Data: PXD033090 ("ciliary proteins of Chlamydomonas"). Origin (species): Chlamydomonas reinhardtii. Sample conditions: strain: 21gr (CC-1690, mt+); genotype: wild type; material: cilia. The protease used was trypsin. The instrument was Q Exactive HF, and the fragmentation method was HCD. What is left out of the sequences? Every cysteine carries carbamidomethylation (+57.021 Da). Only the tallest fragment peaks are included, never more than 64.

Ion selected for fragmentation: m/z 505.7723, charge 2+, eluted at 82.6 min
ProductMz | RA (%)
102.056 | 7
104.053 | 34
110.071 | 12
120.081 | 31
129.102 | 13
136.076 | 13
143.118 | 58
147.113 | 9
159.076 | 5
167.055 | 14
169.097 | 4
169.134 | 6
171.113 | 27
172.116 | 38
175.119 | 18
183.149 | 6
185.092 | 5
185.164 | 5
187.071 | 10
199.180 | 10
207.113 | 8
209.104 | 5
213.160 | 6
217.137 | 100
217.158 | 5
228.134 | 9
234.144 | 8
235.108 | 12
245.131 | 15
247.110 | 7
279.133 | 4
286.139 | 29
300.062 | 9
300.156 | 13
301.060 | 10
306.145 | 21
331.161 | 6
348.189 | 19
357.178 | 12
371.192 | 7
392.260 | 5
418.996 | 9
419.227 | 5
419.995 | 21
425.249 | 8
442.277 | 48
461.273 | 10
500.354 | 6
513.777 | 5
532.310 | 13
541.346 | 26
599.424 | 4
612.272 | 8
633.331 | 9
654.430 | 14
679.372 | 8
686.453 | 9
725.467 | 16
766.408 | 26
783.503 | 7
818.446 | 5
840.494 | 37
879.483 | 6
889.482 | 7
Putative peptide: MLSFALNSK
Probability: 99%
Formula: C45H75N11O13S; Calculated monoisotopic mass: 1009.5267 Da; Intensity explained: 34%; Bond coverage: 8 of 8; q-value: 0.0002; Protein match: Uncharacterized protein (CHLRE_09g392282v5, A0A2K3DE97); Organism: Chlamydomonas reinhardtii; Observed mass: 1009.530 Da; Residues the ladder does not order: none
Labelled peaks:
m/z 217.137: a2
m/z 104.053: imm M
m/z 120.081: imm F
m/z 766.408: y7
m/z 306.145: int(SFA)
m/z 348.189: y3
m/z 245.131: b2
m/z 129.102: y1-H2O
m/z 532.310: y5
m/z 461.273: y4
m/z 147.113: y1
m/z 679.372: y6
m/z 234.144: y2
m/z 879.483: y8
m/z 331.161: y3-NH3
m/z 419.227: int(LSFA)